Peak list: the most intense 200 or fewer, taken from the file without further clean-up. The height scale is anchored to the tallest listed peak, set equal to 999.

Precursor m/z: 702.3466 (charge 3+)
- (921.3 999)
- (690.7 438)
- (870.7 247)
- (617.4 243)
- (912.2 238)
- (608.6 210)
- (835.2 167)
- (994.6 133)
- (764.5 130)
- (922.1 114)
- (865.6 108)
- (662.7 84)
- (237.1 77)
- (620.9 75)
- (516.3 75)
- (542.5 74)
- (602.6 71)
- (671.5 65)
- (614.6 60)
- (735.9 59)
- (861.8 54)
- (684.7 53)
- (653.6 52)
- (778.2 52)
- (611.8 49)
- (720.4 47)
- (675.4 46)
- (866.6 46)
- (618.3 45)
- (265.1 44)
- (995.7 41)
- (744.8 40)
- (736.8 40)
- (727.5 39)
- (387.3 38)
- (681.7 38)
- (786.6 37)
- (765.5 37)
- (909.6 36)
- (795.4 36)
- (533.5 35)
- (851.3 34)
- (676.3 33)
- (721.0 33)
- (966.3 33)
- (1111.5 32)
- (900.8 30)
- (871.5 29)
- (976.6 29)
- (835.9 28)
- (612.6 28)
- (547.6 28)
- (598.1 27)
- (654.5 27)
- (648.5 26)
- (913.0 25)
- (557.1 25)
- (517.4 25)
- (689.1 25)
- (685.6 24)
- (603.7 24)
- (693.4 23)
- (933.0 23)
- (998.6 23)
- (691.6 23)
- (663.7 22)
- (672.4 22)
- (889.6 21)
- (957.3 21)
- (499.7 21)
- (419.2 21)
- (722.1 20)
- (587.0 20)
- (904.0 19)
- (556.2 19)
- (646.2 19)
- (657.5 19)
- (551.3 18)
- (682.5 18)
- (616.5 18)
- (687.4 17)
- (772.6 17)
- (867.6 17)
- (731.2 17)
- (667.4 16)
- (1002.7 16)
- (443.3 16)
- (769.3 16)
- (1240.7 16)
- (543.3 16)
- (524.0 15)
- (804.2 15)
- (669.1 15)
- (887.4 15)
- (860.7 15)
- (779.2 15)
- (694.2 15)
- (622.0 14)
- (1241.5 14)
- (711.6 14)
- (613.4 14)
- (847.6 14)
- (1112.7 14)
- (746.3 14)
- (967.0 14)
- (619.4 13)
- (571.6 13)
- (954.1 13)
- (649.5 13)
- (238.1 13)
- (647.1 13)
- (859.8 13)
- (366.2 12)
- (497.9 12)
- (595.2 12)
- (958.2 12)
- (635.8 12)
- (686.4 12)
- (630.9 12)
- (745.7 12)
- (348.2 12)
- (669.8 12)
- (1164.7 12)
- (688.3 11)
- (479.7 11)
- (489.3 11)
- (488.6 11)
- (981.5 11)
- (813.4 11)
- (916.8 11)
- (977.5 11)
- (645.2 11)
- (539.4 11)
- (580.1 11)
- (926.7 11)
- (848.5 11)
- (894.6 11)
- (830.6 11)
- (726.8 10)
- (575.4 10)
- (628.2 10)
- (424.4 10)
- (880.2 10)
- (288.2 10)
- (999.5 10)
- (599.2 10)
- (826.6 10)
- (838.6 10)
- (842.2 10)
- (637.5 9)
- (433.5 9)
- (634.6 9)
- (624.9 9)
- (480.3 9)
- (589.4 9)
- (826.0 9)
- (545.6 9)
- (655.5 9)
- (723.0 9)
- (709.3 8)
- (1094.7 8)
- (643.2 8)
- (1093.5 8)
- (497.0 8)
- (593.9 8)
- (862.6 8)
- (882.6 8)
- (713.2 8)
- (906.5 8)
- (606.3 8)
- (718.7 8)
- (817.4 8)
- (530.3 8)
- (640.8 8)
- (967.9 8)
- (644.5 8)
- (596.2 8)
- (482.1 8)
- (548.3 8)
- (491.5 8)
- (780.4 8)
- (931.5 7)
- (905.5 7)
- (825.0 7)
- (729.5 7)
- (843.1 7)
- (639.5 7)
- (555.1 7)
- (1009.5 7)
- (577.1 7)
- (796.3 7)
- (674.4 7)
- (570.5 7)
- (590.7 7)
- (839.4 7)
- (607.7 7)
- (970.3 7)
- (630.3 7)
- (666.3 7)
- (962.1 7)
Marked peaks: 387.3 y3, 516.3 y4, 617.4 y5, 764.5 y6, 865.6 y7, 994.6 y8, 835.2 y14^2, 870.7 y15^2, 921.3 y16^2, 265.1 b2, 998.6 b9, 499.7 b9^2, 1111.5 b10, 620.9 b11^2, 909.6 b16^2, 976.6 y8-18, 912.2 y16-18^2, 419.2 b4-18, 517.4 y4 isotope, 618.3 y5 isotope, 765.5 y6 isotope, 866.6 y7 isotope, 977.5 y8-18 isotope, 995.7 y8 isotope, 999.5 b9 isotope, 1112.7 b10 isotope
Best candidate: TYTANDM[+15.9949]KGIETFTEVLR (prob. 99%)
PTMs: oxidation on M7
Chemical formula: C91H145N23O32S
Calculated monoisotopic mass: 2104.0147 Da
Error: +1.6 ppm
Intensity explained: 42%
Bonds covered: 11 of 17
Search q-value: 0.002
Stretches of unproven order: T1-Y2, N5-G9, L17-R18

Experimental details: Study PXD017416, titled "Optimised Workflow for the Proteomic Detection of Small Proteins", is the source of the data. Recorded for this sample: organism: Bacillus subtilis; strain: 168 trp+; material: cells; extract: Arg-C digest; method: LTQ Orbitrap Elite, CID. Fragmentation type: CID. Fragment tolerance: 0.5 m/z.